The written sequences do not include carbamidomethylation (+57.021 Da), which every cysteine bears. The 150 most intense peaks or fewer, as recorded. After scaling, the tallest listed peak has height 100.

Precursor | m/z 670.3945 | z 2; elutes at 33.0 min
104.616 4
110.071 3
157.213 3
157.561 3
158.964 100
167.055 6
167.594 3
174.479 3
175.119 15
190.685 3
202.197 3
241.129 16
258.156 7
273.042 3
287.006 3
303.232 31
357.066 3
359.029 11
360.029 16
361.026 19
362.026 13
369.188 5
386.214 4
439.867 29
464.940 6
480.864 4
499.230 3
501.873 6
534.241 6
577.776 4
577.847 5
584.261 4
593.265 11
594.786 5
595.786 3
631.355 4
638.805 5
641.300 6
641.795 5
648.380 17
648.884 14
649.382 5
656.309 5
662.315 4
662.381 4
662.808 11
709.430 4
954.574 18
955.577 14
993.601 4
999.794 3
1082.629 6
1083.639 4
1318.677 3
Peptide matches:
1. TRQPLINTLQR (confidence 90%)
Modifications: none
Formula: C57H102N20O17
Calculated monoisotopic mass: 1338.7732 Da
Precursor error: +0.9 ppm
Backbone bonds with an ion: 4 of 10
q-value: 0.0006
Protein match: Small ribosomal subunit protein uS8 (rpsH, P73307)
Organism: Synechocystis sp.
Marked peaks: 175.119 -> y1+; 241.129 -> b2-NH3+; 258.156 -> b2+; 369.188 -> b3-NH3+; 386.214 -> b3+; 631.355 -> y5+; 709.430 -> b6+; 954.574 -> y8+; 955.577 -> y8+ 13C; 1082.629 -> y9+; 1083.639 -> y9+ 13C

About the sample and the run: The analysed material came from Synechocystis sp. PCC 6803. The sample: strain: FLAG-ChlG/ΔchlG/ΔhliC; genotype: FLAG-tagged ChlG, chlG deletion, hliC knockout; material: thylakoid membranes; treatment: high light (300 µmol photons m-2 s-1); time: 2 h high light; medium: BG11; extract: anti-FLAG pulldown of FLAG-ChlG complexes. Cleaved with trypsin. The instrument in this experiment was Q Exactive HF.